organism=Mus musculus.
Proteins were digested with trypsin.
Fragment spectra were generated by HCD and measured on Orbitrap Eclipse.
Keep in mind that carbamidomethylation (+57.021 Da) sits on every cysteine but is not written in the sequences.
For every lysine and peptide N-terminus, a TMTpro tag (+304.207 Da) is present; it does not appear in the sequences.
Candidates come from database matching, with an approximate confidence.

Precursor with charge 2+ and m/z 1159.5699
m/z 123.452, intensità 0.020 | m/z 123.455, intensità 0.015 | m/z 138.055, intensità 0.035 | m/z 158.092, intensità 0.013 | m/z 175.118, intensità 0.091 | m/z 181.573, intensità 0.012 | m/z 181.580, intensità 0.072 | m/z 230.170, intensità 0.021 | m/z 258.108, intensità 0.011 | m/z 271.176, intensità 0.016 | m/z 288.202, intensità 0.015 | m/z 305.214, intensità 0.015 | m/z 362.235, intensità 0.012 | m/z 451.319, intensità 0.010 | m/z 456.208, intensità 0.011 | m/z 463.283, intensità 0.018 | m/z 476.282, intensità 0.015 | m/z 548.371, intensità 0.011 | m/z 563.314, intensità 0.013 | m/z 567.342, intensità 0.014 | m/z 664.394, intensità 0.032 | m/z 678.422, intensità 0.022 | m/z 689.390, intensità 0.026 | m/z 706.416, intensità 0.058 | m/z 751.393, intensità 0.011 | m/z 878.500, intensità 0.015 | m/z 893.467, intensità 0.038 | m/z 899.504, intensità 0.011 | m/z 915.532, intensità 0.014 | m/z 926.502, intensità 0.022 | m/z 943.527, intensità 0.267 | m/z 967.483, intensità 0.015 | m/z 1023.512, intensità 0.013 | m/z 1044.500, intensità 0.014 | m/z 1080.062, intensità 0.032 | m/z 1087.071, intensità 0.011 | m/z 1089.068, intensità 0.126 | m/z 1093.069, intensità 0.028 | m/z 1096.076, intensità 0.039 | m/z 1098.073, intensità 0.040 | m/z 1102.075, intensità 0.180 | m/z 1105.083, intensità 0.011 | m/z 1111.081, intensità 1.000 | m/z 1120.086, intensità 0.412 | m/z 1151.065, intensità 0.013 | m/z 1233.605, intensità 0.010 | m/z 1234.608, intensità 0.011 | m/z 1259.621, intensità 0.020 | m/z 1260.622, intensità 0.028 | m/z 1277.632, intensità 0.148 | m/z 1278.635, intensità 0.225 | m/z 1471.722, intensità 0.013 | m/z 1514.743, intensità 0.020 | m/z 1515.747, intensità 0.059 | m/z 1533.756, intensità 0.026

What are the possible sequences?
{"GTSRPGT(+79.97)PSAEAASTSSTLR": "very high, 99%"}

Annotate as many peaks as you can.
[(943.53, "b7-98"), (1278.64, "y13 M+1"), (1277.63, "y13"), (175.12, "y1"), (706.42, "b4"), (893.47, "y9"), (1260.62, "y13-18 M+1"), (689.39, "b4-17"), (678.42, "a4"), (1259.62, "y13-18"), (1514.74, "y16-98"), (463.28, "b2"), (271.18, "y2-17"), (288.20, "y2"), (476.28, "y4"), (305.21, "intact tag"), (158.09, "y1-17"), (563.31, "y5"), (362.24, "b1"), (456.21, "internal-PSAEA"), (751.39, "y7")]

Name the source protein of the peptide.
General transcription factor IIF subunit 1 (Gtf2f1, Q3THK3), residues 383 to 402.

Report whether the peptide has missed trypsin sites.
No site was missed.

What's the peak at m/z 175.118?
The peak at m/z 175.118 belongs to y1, i.e. the last residue (R), charge 1+.

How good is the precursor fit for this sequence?
m/z calculated: 1159.5691. Resulting error: +0.7 ppm.